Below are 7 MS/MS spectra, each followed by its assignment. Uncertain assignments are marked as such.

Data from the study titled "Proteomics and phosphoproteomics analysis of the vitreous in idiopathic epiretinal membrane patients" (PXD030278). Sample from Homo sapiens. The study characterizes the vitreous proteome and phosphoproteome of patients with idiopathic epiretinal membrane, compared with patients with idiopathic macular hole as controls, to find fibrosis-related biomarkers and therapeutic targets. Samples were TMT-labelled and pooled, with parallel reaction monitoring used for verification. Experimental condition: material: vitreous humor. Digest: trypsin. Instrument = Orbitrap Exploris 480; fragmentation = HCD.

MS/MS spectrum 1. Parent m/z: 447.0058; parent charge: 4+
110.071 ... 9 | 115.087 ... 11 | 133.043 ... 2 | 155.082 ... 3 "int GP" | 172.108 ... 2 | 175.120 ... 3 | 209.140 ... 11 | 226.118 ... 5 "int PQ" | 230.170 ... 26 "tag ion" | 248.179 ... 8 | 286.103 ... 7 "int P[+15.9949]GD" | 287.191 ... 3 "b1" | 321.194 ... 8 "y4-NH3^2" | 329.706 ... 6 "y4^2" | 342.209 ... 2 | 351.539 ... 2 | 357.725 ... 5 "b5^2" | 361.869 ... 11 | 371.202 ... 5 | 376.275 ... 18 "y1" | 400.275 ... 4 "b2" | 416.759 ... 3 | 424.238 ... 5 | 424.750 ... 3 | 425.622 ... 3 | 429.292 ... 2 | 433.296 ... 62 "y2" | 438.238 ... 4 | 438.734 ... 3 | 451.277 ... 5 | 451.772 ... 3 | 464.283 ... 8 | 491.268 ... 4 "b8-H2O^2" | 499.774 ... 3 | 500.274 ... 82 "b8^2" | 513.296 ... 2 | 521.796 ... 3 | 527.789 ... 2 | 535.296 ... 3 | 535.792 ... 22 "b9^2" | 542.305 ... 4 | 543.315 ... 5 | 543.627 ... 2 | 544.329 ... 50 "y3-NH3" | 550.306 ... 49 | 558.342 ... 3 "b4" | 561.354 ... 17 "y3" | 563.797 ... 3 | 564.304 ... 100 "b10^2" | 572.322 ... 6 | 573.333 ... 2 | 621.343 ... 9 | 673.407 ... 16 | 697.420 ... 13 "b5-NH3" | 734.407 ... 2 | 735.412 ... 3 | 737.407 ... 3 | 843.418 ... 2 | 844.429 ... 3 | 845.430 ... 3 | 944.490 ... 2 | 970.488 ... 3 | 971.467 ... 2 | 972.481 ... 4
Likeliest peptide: [+229.1629]-GLTGRP[+15.9949]GDAGPQGK[+229.1629]
Assignment confidence: 70%
Also possible: none found
Observed mass: 1783.994 Da

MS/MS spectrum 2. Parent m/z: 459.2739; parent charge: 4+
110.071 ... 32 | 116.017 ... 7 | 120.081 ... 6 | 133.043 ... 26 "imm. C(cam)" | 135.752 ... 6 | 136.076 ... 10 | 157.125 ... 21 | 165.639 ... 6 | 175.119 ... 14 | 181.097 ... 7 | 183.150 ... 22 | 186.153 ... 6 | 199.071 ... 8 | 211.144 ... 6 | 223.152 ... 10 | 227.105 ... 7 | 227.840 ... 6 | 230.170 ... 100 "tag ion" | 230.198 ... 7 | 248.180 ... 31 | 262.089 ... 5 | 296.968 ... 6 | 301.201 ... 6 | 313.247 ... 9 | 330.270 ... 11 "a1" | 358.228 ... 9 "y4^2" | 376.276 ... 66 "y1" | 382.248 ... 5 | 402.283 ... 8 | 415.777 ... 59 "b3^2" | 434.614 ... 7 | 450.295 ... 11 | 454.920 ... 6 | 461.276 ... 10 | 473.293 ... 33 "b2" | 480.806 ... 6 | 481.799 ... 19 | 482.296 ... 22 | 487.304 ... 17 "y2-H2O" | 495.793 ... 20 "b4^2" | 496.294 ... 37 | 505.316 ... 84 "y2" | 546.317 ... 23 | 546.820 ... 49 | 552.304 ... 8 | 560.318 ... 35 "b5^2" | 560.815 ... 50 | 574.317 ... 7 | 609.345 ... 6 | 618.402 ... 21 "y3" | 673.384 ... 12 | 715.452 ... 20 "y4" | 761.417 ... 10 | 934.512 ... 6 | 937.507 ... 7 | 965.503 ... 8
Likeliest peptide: [+229.1629]-KDK[+229.1629]C[+57.0215]EPLEK[+229.1629]
Assignment confidence: 75%
Also possible: K[+229.1629]DK[+229.1629]C[+57.0215]EPLEK[+229.1629] - 25%
The site of the modification is ambiguous.
Observed mass: 1833.066 Da

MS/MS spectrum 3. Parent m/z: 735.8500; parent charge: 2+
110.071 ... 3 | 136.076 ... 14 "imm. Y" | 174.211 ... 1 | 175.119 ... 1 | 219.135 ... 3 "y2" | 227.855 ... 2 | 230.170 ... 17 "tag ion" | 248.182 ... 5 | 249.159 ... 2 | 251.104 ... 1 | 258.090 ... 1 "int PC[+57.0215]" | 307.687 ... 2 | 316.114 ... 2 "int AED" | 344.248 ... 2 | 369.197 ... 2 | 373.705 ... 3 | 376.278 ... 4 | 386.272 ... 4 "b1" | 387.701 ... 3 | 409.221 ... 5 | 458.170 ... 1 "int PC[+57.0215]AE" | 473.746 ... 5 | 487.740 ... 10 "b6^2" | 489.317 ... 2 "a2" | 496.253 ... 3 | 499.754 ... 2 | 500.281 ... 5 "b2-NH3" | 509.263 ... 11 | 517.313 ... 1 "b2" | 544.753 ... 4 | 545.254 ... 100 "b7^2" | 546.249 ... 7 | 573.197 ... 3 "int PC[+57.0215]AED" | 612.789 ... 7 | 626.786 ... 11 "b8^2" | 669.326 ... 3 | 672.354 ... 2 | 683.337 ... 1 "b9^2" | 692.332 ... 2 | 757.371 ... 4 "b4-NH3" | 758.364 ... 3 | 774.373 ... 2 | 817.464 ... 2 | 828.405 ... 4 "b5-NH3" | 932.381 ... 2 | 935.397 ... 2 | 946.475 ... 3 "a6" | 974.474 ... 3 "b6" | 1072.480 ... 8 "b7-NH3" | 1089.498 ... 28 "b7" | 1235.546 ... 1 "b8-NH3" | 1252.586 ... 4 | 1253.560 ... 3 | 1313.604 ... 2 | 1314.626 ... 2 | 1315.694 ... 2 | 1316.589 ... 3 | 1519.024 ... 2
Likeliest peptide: [+229.1629]-RMPC[+57.0215]AEDYLS
Assignment confidence: 99%
Also possible: none found
Taxon: Homo sapiens
Observed mass: 1469.685 Da
Residues the ladder does not order: P3-E6

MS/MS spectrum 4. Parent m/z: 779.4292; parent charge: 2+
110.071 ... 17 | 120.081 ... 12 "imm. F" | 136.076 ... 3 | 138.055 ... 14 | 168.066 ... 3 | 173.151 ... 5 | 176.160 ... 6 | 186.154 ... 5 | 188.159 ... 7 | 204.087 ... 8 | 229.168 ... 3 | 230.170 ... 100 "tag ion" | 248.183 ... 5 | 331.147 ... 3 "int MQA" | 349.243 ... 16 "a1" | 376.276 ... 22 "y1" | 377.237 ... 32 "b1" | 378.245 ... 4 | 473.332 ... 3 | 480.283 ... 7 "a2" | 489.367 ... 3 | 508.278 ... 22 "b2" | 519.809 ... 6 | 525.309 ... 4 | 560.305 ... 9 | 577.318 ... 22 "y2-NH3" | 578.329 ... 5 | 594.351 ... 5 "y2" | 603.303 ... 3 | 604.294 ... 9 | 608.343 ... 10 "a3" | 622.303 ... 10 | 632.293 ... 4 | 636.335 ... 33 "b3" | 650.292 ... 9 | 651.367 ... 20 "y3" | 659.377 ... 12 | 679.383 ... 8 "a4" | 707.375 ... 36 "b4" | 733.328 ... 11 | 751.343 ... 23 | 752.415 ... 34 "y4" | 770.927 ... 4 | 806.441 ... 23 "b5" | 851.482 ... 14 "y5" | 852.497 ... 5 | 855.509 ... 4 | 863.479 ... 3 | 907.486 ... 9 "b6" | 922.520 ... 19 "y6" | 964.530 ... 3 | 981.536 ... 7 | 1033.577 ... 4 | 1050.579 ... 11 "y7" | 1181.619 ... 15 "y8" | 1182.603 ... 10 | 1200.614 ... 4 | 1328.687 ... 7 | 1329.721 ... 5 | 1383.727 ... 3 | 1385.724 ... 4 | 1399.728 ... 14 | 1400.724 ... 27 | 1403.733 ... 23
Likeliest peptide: [+229.1629]-FMQAVTGW[+31.9898]K[+229.1629]
Assignment confidence: 90%
Also possible: none found
Taxon: Homo sapiens
Observed mass: 1556.844 Da
Residues the ladder does not order: none

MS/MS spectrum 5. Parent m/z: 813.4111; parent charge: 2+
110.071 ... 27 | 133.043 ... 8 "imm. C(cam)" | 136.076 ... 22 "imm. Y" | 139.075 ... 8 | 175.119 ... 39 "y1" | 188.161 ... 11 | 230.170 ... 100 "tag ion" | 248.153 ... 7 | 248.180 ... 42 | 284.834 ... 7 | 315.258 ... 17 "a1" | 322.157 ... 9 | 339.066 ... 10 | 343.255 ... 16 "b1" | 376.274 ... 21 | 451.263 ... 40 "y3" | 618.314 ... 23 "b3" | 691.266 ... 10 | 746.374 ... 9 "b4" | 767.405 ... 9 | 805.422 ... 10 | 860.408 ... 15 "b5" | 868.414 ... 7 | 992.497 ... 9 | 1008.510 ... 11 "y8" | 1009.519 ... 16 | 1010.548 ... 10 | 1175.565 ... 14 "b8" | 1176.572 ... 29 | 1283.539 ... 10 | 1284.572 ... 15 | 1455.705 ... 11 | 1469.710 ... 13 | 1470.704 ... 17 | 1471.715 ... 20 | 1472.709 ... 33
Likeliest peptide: [+229.1629]-IC[+57.0215]DQNLSDLYR
Assignment confidence: 99%
Also possible: none found
Taxon: Homo sapiens
Observed mass: 1624.808 Da
Residues the ladder does not order: C2-D3, L6-D8, L9-Y10

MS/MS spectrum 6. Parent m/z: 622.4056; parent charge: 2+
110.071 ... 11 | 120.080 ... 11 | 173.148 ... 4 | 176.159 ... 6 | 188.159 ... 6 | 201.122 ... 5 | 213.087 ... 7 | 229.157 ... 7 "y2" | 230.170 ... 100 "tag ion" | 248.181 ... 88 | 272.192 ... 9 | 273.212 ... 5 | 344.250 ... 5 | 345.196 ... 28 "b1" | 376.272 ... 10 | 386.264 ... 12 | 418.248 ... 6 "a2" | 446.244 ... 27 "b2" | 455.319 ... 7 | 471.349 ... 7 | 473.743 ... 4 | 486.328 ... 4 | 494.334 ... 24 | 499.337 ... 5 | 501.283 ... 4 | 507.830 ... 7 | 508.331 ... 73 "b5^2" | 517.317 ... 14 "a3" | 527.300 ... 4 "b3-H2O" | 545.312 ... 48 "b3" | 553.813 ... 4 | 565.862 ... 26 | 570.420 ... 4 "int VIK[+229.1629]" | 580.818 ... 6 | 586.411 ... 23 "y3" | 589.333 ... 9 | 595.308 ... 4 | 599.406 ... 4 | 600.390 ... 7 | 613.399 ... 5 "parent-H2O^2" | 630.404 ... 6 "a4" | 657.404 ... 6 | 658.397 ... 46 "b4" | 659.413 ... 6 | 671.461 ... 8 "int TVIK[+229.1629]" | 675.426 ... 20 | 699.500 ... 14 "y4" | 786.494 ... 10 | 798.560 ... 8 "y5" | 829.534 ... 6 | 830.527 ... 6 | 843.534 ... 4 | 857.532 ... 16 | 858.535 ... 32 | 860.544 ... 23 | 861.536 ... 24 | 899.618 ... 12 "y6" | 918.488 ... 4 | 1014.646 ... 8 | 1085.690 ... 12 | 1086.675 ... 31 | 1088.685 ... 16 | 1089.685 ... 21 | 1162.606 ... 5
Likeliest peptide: [+229.1629]-DTVIK[+229.1629]PL
Assignment confidence: 95%
Also possible: none found
Taxon: Homo sapiens
Observed mass: 1242.797 Da
Residues the ladder does not order: P6-L7

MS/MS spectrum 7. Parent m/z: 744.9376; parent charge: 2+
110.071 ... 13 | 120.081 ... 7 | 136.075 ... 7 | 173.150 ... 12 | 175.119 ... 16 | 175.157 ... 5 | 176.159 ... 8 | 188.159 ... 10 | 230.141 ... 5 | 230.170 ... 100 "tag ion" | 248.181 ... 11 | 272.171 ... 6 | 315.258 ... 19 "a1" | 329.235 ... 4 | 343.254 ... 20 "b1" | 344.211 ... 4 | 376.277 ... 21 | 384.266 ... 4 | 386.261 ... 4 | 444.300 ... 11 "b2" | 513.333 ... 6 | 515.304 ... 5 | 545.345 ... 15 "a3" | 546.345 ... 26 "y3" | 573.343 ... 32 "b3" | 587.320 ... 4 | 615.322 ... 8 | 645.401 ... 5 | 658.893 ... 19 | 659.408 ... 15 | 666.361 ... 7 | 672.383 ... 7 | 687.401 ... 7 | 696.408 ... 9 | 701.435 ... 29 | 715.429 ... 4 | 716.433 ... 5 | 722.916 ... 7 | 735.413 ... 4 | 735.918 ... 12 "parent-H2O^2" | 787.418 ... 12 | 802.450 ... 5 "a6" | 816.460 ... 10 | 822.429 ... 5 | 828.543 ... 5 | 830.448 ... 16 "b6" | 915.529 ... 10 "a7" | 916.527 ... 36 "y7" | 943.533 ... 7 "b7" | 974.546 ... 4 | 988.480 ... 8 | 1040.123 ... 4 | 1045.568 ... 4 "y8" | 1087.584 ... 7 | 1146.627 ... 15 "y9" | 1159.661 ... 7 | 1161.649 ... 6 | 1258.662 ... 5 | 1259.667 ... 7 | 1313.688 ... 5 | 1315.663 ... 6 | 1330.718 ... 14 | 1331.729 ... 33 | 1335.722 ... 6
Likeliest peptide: [+229.1629]-LTEP[+15.9949]GSIK[+229.1629]GP[+15.9949]
Assignment confidence: 45%
Also possible: none found
Observed mass: 1487.861 Da